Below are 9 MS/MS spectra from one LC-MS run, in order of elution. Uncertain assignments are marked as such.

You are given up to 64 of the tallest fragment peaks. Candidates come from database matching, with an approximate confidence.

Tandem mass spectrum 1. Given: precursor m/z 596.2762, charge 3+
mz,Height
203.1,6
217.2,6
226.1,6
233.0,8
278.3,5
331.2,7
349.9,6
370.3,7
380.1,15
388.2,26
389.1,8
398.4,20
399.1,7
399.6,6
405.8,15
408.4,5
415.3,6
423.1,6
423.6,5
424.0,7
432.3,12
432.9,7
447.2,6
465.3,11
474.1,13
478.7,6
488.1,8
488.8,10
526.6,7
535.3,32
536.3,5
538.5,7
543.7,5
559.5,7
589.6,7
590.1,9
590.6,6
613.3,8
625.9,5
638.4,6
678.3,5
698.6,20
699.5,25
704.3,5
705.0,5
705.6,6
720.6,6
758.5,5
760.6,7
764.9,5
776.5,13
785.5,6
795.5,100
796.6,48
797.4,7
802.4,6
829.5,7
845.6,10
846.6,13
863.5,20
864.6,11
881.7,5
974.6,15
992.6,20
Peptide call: GQGHPQGNSEPYFGPSK
Est. probability: 0.99
Next best: none
Molecular formula: C78H111N23O26 | Precursor mass error: -0.2 ppm | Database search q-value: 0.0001 | Neutral mass: 1785.807 Da | Stretches of unproven order: G1-N8, P15-K17
Annotated peaks: y2-17 = 217.2; y3 = 331.2; y4-18 = 370.3; b4 or b8-18(2+) = 380.1; y4 = 388.2; y7(2+) = 398.4; b9(2+) = 432.3; y5 = 535.3; y5 isotope = 536.3; y6 = 698.6; b8-18 = 758.5; b8 = 776.5; y7 = 795.5; y7 isotope = 796.6; b9-18 = 845.6; b9 = 863.5; b9 isotope = 864.6; b10-18 = 974.6; b10 = 992.6

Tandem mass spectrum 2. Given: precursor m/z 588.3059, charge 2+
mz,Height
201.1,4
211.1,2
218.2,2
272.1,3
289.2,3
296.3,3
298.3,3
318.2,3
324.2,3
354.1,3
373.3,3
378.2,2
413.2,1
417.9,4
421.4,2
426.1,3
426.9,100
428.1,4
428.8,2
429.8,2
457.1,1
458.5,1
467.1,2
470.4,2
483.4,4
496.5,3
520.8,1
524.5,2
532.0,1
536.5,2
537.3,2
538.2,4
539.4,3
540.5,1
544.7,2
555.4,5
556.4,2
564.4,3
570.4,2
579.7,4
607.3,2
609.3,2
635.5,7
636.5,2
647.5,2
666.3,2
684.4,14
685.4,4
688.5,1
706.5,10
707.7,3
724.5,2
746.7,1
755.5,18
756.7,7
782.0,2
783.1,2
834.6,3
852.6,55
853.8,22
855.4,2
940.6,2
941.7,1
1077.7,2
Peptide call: [Gln->pyro-Glu]-QVIPAEEHAAK
Est. probability: 0.99
Next best: none
Molecular formula: C52H82N14O17 | Precursor mass error: -0.8 ppm | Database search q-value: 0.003 | Neutral mass: 1174.597 Da | Stretches of unproven order: Q1-V2, E7-H8, A9-K11
Annotated peaks: y3 = 289.2; a3 = 296.3; b3 = 324.2; y8(2+) = 426.9; y9(2+) = 483.4; y5 = 555.4; y5 isotope = 556.4; y6 = 684.4; y6 isotope = 685.4; y7 = 755.5; y8-18 = 834.6; y8 = 852.6; y8 isotope = 853.8

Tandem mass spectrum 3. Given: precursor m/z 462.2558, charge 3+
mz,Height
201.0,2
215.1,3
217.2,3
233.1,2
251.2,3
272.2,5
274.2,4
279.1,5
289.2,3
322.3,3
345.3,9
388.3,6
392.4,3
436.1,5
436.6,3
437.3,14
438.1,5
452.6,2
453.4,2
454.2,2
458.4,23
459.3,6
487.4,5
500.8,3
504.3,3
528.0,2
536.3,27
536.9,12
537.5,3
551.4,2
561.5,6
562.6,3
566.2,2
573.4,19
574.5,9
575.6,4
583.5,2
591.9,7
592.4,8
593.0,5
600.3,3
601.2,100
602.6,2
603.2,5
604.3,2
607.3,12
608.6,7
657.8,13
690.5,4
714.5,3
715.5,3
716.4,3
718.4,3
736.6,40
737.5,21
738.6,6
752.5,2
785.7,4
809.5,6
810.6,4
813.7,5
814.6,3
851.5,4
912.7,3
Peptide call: ALEAERDLVVNR
Est. probability: 0.50
Next best: AIEAERDLVVNR [0.50]
Neutral mass: 1383.746 Da
Annotated peaks (top candidate): y2 = 289.2; y3 = 388.3; y4 = 487.4; y8(2+) = 500.8; y9(2+) = 536.3; y5 = 600.3; y10(2+) = 601.2; y11(2+) = 657.8

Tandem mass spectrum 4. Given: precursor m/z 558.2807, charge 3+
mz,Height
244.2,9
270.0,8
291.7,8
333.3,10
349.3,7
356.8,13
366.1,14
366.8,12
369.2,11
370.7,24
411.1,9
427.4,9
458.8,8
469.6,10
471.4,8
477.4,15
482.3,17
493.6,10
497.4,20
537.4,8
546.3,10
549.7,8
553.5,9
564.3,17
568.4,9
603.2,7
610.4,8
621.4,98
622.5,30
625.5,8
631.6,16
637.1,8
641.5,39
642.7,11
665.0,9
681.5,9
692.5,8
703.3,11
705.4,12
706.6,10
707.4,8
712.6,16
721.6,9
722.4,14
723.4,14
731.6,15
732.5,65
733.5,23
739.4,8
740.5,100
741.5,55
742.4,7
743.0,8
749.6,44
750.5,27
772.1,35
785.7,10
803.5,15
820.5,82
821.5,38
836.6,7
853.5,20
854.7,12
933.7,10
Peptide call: NEKPGDVLAQGSGSWK
Est. probability: 0.99
Next best: none
Molecular formula: C72H113N21O25 | Precursor mass error: -0.8 ppm | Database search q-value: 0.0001 | Neutral mass: 1671.820 Da | Stretches of unproven order: N1-E2, K3-P4, G5-D6, G13-S14, W15-K16
Annotated peaks: b2 = 244.2; y2 = 333.3; y8(2+) = 411.1; b8(2+) = 427.4; y4 = 477.4; y5 = 564.3; y12(2+) = 603.2; y6 = 621.4; y6 isotope = 622.5; b6 = 641.5; b6 isotope = 642.7; b7-18 = 722.4; b7-17 = 723.4; y7-17 = 732.5; y7-17 isotope = 733.5; b7 = 740.5; b7 isotope = 741.5; y7 = 749.6; y7 isotope = 750.5; y8-17 = 803.5; y8 = 820.5; y8 isotope = 821.5; b8-17 = 836.6; b8 = 853.5; y9 = 933.7

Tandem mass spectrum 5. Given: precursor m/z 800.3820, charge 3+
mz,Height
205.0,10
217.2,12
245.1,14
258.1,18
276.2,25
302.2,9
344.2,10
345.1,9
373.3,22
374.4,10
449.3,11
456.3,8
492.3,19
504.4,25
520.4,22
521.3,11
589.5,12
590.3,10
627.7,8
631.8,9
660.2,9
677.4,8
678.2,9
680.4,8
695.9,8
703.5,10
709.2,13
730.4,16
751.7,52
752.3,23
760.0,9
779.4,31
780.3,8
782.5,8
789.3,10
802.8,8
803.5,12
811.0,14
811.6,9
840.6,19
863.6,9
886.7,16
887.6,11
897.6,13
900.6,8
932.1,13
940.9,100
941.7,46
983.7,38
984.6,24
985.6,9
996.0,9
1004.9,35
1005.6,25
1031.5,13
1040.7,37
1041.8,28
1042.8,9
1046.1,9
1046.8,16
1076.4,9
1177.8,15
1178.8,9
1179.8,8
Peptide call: FPM[Oxidation]GAPYTGGNIHGPPLGDLDEK
Est. probability: 0.99
Next best: none
Molecular formula: C107H159N27O34S | Precursor mass error: -0.9 ppm | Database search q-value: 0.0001 | Neutral mass: 2398.124 Da | Stretches of unproven order: P2-M3, P6-T8, G9-I12, P16-D19, L20-D21, E22-K23
Annotated peaks: a2 = 217.2; y2 = 276.2; b4 = 449.3; y4 = 504.4; b5 = 520.4; y18(3+) = 627.7; b13(2+) = 680.4; b14(2+) = 709.2; y22(3+) = 751.7; y15(2+) = 760.0; b8-18 = 863.6; y8 = 886.7; y8 isotope = 887.6; y18(2+) = 940.9; y9 = 983.7; y9 isotope = 984.6; y20(2+) = 1004.9; y10 = 1040.7; y10 isotope = 1041.8; y11 = 1177.8; y11 isotope = 1178.8

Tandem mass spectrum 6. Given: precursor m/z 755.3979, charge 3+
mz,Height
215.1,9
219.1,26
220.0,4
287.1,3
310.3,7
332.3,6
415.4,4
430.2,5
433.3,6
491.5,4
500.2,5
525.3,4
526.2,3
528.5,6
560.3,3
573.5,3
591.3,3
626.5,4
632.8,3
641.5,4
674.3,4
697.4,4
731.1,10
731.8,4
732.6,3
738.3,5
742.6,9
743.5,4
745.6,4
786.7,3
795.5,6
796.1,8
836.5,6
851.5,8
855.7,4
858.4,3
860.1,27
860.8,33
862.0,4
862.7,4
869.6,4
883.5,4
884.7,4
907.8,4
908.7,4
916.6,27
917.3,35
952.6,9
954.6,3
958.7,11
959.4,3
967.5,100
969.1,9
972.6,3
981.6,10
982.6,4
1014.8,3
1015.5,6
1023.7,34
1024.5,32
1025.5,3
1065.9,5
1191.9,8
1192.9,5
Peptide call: AFLTLEELRPLPEETNTYK
Est. probability: 0.99
Next best: none
Molecular formula: C103H162N24O33 | Precursor mass error: -0.8 ppm | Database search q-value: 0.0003 | Neutral mass: 2263.172 Da | Stretches of unproven order: A1-F2, L8-R9, P10-L11, P12-E14, N16-T17, Y18-K19
Annotated peaks: b2 = 219.1; y2 = 310.3; b3 = 332.3; b4-18 = 415.4; b4 = 433.3; y4 = 525.3; y5 = 626.5; y12(2+) = 731.1; y13(2+) = 795.5; y14(2+) = 860.1; y15(2+) = 916.6; b17-18(2+) = 969.1; y8 = 981.6; y8 isotope = 982.6; y17(2+) = 1023.7; y10 = 1191.9; y10 isotope = 1192.9

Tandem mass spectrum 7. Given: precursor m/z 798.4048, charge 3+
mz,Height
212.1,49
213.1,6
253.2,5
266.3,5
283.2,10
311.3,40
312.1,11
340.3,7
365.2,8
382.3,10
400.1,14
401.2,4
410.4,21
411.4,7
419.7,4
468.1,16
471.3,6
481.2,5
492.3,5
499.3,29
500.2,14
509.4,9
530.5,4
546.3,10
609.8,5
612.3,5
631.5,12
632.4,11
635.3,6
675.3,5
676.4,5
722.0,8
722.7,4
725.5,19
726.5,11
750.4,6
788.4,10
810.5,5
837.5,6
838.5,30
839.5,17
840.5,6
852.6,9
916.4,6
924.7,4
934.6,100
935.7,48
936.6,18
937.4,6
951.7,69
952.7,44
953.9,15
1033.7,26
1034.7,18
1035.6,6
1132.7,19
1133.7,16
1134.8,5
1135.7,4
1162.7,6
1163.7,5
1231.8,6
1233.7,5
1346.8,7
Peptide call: HDFVPELIPNVVVPSDMDELK
Est. probability: 0.99
Next best: none
Molecular formula: C108H169N25O34S | Precursor mass error: -2.5 ppm | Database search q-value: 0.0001 | Neutral mass: 2392.193 Da | Stretches of unproven order: H1-D2, P5-E6, P9-N10, M17-K21
Annotated peaks: b2 = 253.2; b3-18 = 382.3; b3 = 400.1; b3 isotope = 401.2; y8(2+) = 468.1; b4-18 = 481.2; b4 = 499.3; b11(2+) = 631.5; y5 = 635.3; b6 = 725.5; b6 isotope = 726.5; y6 = 750.4; a7 = 810.5; y7 = 837.5; b7 = 838.5; b7 isotope = 839.5; y8-18 = 916.4; y8 = 934.6; y8 isotope = 935.7; b8 = 951.7; b8 isotope = 952.7; y9 = 1033.7; y9 isotope = 1034.7; y10 = 1132.7; y10 isotope = 1133.7; b10 = 1162.7; b10 isotope = 1163.7; y11 = 1231.8

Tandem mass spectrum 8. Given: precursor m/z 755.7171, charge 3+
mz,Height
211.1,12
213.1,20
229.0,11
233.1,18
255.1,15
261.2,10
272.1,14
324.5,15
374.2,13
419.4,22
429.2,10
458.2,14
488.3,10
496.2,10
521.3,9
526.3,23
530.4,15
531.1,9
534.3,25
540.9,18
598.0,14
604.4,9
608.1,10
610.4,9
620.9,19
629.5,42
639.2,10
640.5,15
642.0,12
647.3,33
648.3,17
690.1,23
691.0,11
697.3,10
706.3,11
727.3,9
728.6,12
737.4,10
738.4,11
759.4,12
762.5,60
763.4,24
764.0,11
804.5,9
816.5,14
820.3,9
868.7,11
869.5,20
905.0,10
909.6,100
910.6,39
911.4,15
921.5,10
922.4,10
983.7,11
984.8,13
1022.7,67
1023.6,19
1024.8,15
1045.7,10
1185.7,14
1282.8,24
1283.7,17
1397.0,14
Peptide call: LVMNPGSVANPYLFDIDFPR
Est. probability: 0.99
Next best: none
Molecular formula: C105H157N25O29S | Precursor mass error: -0.2 ppm | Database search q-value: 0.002 | Neutral mass: 2264.129 Da | Stretches of unproven order: L1-A9, F18-R20
Annotated peaks: y5(2+) = 324.5; y3 = 419.4; y4 = 534.3; b11(2+) = 540.9; y5-18 = 629.5; y10(2+) = 642.0; y5 = 647.3; y5 isotope = 648.3; y6 = 762.5; y6 isotope = 763.4; b9 = 869.5; y7 = 909.6; y7 isotope = 910.6; b10 = 983.7; y8 = 1022.7; y8 isotope = 1023.6; y9 = 1185.7; y10 = 1282.8; y10 isotope = 1283.7

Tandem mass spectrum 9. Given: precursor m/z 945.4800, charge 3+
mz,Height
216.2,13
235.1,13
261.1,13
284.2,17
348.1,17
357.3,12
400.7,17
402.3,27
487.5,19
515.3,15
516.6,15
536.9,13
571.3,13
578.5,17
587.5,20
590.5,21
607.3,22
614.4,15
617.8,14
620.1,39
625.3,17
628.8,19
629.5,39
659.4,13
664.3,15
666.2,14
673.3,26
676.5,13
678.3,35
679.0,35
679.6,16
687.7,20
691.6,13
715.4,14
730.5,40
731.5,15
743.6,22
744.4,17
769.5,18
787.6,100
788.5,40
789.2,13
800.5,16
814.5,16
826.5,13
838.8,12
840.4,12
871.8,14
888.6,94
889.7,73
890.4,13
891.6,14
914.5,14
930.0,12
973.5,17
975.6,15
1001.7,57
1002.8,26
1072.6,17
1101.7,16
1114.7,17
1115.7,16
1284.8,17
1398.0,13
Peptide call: NTGNDGGGSGGVVTTVLSM[Oxidation]LLTGGSAIGGLR
Est. probability: 0.90
Next best: none
Molecular formula: C116H200N36O44S | Precursor mass error: -2.0 ppm | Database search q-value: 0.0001 | Neutral mass: 2833.418 Da | Stretches of unproven order: N1-T2, G3-G8, S9-V12, T14-V16, L17-M19, G24-A26, G28-R31
Annotated peaks: b2 = 216.2; y4 = 402.3; y5 = 515.3; b8 = 673.3; b16-18(2+) = 678.3; b16(2+) = 687.7; y8 = 730.5; y9 = 787.6; y9 isotope = 788.5; y10 = 888.6; b12 = 973.5; y11 = 1001.7; y11 isotope = 1002.8; b13 = 1072.6; y12 = 1114.7

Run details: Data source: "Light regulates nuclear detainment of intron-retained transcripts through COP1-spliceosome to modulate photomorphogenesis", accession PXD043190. Organism: Arabidopsis thaliana. The study asks how light and the E3 ligase COP1 control intron retention and nuclear detainment of intron-retained transcripts through the spliceosome during Arabidopsis seedling photomorphogenesis. For this proteomics part, tagged dominant cop1-6 suppressor proteins (DCS1–DCS6) were immunoprecipitated from overexpression lines, and co-purified proteins were identified to define the DCS interactomes and their links to the spliceosome. Experimental condition: genotype: DCS4 overexpression (Flag tag); treatment: immunoprecipitation bait DCS4 (Flag tag). Cleaved with trypsin. Peptides were fragmented with HCD and the spectra were recorded on Orbitrap Fusion. Fragment m/z values are accurate only to about 0.5.